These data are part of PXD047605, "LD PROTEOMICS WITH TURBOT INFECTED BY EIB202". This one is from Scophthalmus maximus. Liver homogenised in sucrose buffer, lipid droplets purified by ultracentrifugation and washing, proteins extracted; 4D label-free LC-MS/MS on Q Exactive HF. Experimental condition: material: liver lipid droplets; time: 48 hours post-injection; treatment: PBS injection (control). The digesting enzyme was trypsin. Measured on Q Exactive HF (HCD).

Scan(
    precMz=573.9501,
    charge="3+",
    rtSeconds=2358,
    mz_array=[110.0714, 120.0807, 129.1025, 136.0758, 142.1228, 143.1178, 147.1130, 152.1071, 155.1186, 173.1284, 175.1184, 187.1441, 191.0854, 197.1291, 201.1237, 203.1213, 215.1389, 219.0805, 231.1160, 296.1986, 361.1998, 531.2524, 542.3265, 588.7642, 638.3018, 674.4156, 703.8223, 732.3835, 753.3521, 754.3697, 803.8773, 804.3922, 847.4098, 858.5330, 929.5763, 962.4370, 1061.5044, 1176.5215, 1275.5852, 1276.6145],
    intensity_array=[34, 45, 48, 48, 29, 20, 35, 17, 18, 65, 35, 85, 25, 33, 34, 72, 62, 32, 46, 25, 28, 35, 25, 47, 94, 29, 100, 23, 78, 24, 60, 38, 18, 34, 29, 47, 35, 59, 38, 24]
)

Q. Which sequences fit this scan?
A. LTVMVDVDDKNEWR (confidence 99%)

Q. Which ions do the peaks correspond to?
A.
173.1284 internal TV-CO
175.1184 y1
187.1441 a2
197.1291 b2-H2O
201.1237 internal TV
203.1213 internal VM-CO
215.1389 b2
231.1160 internal VM
296.1986 b3-H2O
361.1998 y2
531.2524 y8 2+
588.7642 y9 2+
638.3018 y10 2+
703.8223 y11 2+
732.3835 y5
753.3521 y12 2+
803.8773 y13 2+
847.4098 y6
962.4370 y7
1061.5044 y8
1176.5215 y9
1275.5852 y10

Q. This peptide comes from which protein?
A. Putative protocadherin Fat 2 (SMAX5B_016565, A0A2U9C4V6), residues 205 to 218 (other genes whose proteins hold it: 2).

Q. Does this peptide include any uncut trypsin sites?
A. 1 missed, following K10.

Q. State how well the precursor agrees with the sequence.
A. The theoretical m/z is 573.9505, which gives an error of -0.8 ppm.